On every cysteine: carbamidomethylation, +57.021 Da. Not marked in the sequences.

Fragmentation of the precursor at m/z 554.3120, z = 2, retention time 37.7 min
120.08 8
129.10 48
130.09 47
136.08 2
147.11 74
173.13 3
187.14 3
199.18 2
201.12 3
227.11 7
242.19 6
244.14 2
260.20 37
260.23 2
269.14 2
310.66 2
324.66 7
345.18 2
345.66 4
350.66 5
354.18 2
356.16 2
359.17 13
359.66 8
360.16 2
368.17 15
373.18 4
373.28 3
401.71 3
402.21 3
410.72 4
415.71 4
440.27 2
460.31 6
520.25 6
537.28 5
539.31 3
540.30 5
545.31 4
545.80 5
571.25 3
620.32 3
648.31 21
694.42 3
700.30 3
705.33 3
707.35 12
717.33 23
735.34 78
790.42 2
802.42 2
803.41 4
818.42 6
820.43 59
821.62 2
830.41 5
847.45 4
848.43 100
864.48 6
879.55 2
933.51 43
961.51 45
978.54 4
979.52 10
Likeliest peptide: SREFQSLLK
ID confidence: 99%
Calculated mass: 1106.6084 Da | Bonds covered: 7 of 8 | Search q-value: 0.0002 | Protein's organism: Homo sapiens | Measured neutral mass: 1106.609 Da
Interpreted peaks:
| m/z | ion |
|---|---|
| 120.08 | immonium F |
| 129.10 | y1-H2O |
| 130.09 | y1-NH3 |
| 147.11 | y1 |
| 173.13 | internal-SL-CO |
| 201.12 | internal-SL |
| 227.11 | b2-NH3 |
| 242.19 | y2-H2O |
| 244.14 | b2 |
| 260.20 | y2 |
| 324.66 | b5^2+ |
| 356.16 | b3-NH3 |
| 359.17 | b6-H2O^2+ |
| 359.66 | b6-NH3^2+ |
| 368.17 | b6^2+ |
| 373.18 | b3 |
| 373.28 | y3 |
| 415.71 | b7-H2O^2+ |
| 460.31 | y4 |
| 520.25 | b4 |
| 545.31 | precursor-H2O^2+ |
| 545.80 | precursor-NH3^2+ |
| 620.32 | a5 |
| 648.31 | b5 |
| 707.35 | a6 |
| 717.33 | b6-H2O |
| 735.34 | b6 |
| 820.43 | a7 |
| 830.41 | b7-H2O |
| 848.43 | b7 |
| 864.48 | y7 |
| 933.51 | a8 |
| 961.51 | b8 |

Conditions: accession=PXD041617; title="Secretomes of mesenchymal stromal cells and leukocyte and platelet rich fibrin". The sample derives from Homo sapiens. The sample: material: L-PRF conditioned medium; extract: conditioned medium, 3 kDa ultrafiltration. Digestion enzyme: trypsin. Peptides were fragmented with HCD and the spectra were recorded on LTQ Orbitrap Elite.